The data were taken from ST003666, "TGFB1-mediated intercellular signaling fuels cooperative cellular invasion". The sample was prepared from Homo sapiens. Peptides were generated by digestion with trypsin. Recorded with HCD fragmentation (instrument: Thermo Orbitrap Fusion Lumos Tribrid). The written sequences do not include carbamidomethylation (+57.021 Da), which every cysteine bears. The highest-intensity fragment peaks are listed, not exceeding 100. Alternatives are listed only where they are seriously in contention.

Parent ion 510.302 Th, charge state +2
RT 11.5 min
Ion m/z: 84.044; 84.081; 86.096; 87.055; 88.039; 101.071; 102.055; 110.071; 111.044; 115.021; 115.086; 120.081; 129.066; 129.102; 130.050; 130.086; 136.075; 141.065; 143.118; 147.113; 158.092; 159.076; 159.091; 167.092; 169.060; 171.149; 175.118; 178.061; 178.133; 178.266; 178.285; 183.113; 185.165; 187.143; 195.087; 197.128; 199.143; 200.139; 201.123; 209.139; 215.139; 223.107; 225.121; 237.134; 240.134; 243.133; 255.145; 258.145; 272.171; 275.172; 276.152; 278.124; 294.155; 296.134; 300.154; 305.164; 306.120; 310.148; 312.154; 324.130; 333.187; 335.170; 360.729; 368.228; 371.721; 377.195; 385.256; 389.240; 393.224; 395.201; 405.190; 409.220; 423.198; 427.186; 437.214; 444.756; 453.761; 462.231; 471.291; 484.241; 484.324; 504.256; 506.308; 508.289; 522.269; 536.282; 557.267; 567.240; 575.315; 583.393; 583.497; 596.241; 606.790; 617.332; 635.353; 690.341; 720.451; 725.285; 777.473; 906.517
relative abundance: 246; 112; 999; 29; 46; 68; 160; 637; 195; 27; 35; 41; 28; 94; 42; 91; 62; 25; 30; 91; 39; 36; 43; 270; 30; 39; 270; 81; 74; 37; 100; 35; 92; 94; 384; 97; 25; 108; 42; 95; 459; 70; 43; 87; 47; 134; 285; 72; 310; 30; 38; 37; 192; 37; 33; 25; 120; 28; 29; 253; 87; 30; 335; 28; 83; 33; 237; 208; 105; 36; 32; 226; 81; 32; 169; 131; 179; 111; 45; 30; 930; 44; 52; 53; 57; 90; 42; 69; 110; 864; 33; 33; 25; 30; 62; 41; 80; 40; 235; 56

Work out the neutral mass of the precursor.
1018.589 Da [(m/z − 1.00728) × 2].

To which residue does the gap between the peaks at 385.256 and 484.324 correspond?
Gap 99.068: valine (V), residue mass 99.068.

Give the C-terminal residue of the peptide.
Arginine (R).

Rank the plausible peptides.
IEGHVVIPR
Chance of being right: 99%

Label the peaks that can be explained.
86.10 immonium L/I
484.32 y4
583.39 y5
110.07 immonium H
215.14 a2
195.09 internal GH
360.73 y6²⁺
272.17 y2
255.15 y2-NH3
175.12 y1
167.09 internal GH-CO
324.13 internal EGH
84.04 immonium E-H2O
385.26 y3
777.47 y7
409.22 a4
389.24 y7²⁺
294.16 internal GHV
453.76 y8²⁺
437.21 b4
102.06 immonium E
243.13 b2
444.76 y8-H2O²⁺
306.12 internal EGH-H2O
393.22 internal GHVV
209.14 internal HV-CO
536.28 b5
237.13 internal HV
423.20 internal EGHV
720.45 y6
635.35 b6
906.52 y8
508.29 a5
225.12 b2-H2O
171.15 internal VV-CO
158.09 y1-NH3
300.15 b3
368.23 y3-NH3
199.14 internal VV

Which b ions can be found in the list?
b2, b3, b4, b5 and b6.

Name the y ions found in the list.
y1, y2, y3, y4, y5, y6, y7 and y8.

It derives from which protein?
CD44 antigen (CD44, P16070), residues 82 to 90.

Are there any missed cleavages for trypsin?
Zero.